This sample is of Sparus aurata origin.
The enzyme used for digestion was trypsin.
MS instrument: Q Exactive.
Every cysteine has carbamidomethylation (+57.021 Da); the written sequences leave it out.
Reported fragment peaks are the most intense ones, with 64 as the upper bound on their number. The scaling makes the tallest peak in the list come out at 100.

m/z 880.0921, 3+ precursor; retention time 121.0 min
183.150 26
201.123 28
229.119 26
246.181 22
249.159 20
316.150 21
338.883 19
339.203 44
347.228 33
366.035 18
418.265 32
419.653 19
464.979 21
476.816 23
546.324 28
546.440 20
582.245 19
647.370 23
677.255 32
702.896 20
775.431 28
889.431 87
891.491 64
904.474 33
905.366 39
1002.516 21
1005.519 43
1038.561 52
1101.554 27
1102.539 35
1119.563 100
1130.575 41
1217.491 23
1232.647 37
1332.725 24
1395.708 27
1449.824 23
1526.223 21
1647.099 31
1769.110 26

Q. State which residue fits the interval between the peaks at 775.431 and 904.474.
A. Observed difference: 129.043. Matching residue: glutamate (E). Residue mass: 129.043.

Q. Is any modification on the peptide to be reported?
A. No, none to report.

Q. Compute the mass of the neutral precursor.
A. With 1.00728 as the proton mass, (m/z − 1.00728) × 3 = 2637.254 Da.

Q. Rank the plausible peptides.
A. VESNCSLDPLQYLNTEQTQATVK
Estimated confidence: near certain

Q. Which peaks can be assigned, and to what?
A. y2 at 246.18, y3 at 347.23, y4 at 418.27, y5 at 546.32, y6 at 647.37, y7 at 775.43, y8 at 904.47, y9 at 1005.52, y10 at 1119.56, y11 at 1232.65, y12 at 1395.71, b2 at 229.12, b3 at 316.15, b6 at 677.26, b8 at 905.37, y10-H2O at 1101.55, y10-NH3 at 1102.54, a2 at 201.12, internal PLQ at 339.20

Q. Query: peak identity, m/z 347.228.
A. Identity of m/z 347.228: y3 - the last 3 residues (TVK), charge 1+.